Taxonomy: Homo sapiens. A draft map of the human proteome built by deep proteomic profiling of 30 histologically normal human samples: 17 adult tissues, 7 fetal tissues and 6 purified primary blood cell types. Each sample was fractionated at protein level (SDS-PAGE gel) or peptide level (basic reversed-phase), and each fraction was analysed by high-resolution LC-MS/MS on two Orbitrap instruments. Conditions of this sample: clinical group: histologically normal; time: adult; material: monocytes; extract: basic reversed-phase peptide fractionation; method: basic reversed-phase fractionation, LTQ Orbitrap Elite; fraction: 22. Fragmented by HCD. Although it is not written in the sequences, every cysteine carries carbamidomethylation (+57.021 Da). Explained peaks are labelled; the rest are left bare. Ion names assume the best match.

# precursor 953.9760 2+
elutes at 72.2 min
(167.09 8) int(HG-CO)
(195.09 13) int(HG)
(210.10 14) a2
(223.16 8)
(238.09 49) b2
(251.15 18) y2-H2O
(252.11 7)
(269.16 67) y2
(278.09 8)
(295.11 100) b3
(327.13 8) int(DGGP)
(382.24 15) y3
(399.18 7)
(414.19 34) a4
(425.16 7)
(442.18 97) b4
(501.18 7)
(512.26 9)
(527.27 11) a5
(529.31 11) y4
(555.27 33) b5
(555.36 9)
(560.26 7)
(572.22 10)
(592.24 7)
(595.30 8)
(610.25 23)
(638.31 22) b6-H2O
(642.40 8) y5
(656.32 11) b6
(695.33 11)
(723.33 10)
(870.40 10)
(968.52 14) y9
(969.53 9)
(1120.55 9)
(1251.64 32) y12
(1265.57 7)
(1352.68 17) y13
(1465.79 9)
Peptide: (carb)-GHGFITPADGGPDIFLHI (99%)
PTMs: carbamylation on the N-terminus
Monoisotopic mass: 1905.9373 Da
Error: +0.1 ppm
Share of listed intensity explained: 76%
Backbone bonds with an ion: 10 of 17
Protein: Calcium-regulated heat-stable protein 1 (CARHSP1, Q9Y2V2)
Taxon: Homo sapiens
Observed mass: 1905.937 Da
Residues whose order the peaks leave open: G1-H2, P7-D9, G10-D13, H17-I18